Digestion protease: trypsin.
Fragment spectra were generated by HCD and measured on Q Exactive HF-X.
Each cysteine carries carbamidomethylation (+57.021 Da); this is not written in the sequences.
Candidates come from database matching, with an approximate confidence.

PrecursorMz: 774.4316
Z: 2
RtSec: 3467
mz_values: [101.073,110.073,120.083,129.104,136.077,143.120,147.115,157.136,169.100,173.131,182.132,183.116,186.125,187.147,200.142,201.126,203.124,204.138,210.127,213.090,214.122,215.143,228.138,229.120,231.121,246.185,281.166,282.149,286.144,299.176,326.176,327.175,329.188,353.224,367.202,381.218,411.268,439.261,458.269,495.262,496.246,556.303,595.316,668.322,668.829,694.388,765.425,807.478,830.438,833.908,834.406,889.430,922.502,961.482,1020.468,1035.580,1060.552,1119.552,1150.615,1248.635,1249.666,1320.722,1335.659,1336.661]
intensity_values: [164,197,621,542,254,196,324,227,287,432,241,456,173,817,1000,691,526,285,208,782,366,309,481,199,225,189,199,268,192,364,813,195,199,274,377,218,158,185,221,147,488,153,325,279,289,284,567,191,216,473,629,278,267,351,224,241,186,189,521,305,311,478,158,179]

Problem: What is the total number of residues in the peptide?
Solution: Peptide length = 14 residues.

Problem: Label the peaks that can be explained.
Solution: 101.073 = a1; 129.104 = y1-H2O; 136.077 = immonium Y; 147.115 = y1; 186.125 = y2-H2O; 200.142 = a2; 204.138 = y2; 210.127 = b2-H2O; 228.138 = b2; 281.166 = b3-H2O; 282.149 = b3-NH3; 286.144 = internal AVD; 299.176 = b3; 367.202 = y3; 381.218 = b4-NH3; 495.262 = b5-H2O; 496.246 = y4; 595.316 = y5; 694.388 = y6; 765.425 = parent-H2O++; 807.478 = y7; 922.502 = y8; 1035.580 = y9; 1150.615 = y10; 1320.722 = y12

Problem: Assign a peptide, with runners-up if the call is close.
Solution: QVAVDLDIVVEYGK
Certainty: confident, 99%
Runners-up: nothing close
Another precursor seems to contribute: TINVVMPYFGYSR [z=2] - 215.143 = b2; 329.188 = b3; 889.430 = y7; 1020.468 = y8; 1119.552 = y9